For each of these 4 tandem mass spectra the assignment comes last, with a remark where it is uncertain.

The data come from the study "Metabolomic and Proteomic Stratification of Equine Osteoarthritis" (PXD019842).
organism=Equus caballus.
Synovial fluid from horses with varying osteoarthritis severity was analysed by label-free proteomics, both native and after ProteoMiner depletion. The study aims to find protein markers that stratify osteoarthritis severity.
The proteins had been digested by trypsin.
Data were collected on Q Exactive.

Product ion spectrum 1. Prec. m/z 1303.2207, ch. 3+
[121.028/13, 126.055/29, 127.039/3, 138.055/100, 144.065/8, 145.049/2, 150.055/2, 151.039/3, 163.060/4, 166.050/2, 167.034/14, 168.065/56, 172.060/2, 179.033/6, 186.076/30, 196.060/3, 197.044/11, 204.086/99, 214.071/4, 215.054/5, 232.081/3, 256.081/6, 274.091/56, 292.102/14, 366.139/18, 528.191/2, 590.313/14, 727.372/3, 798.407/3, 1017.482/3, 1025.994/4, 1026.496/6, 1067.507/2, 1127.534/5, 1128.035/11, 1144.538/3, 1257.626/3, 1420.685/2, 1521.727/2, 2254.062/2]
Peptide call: SSLNQTYIC[Carbamidomethyl]SVAHPASSTK with an N-glycan of about 1857 Da, composition not settled
Match confidence: 90%
Peaks accounted for:
138.055	ox HexNAc fragment
144.065	ox HexNAc fragment
168.065	ox HexNAc-2H2O
186.076	ox HexNAc-H2O
204.086	ox HexNAc
274.091	ox NeuAc-H2O
292.102	ox NeuAc
366.139	ox HexHexNAc
528.191	ox Hex2HexNAc
590.313	y6
727.372	y7
798.407	y8
1025.994	Y0(2+)
1026.496	Y0(2+) 13C
1144.538	y11
1257.626	y12
1420.685	y13
1521.727	y14
2254.062	Y1

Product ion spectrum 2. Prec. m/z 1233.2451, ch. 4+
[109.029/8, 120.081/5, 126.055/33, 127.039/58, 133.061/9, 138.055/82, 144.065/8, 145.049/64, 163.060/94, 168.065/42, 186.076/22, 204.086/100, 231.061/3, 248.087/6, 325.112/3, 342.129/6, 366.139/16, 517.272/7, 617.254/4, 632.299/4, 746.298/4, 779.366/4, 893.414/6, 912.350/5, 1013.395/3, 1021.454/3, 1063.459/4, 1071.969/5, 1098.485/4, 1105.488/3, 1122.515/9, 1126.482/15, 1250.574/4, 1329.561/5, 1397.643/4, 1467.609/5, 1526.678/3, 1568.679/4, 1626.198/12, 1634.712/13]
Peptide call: unidentified

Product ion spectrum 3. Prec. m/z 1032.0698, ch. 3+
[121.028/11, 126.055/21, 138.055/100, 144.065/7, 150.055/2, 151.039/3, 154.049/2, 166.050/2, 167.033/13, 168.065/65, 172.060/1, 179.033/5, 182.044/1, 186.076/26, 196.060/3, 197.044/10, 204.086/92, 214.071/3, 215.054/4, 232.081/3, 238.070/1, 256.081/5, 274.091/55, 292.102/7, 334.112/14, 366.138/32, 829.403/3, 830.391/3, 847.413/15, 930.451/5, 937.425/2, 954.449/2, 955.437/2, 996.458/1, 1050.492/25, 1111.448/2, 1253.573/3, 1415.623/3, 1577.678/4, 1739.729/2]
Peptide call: no peptide assigned

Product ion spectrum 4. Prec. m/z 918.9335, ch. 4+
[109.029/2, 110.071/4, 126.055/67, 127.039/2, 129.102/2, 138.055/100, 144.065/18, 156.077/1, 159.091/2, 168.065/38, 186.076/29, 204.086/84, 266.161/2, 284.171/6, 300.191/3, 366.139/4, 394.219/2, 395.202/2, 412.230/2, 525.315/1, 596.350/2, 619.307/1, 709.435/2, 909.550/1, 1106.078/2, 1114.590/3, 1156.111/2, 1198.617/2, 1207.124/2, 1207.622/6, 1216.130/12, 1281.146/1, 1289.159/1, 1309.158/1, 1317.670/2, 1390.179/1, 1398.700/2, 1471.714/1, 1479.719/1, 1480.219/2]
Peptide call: QEQNNSTYRVVSILAIQHK with an N-glycan of composition HexNAc4Hex3Fuc1 (+1444.534 Da); the site is not settled
Match confidence: 90%
Peaks accounted for:
110.071	immonium H
129.102	y1-H2O
138.055	ox HexNAc fragment
144.065	ox HexNAc fragment
168.065	ox HexNAc-2H2O
186.076	ox HexNAc-H2O
204.086	ox HexNAc
266.161	y2-H2O
284.171	y2
300.191	int(VSI)
366.139	ox HexHexNAc
394.219	y3-H2O
395.202	y3-NH3
412.230	y3
525.315	y4
596.350	y5
709.435	y6
909.550	y8
1114.590	Y0(2+)
1216.130	Y1(2+)
1289.159	Y1+Fuc(2+)
1317.670	Y2(2+)
1398.700	Y3(2+)
1479.719	Y4(2+)
1480.219	Y4(2+) 13C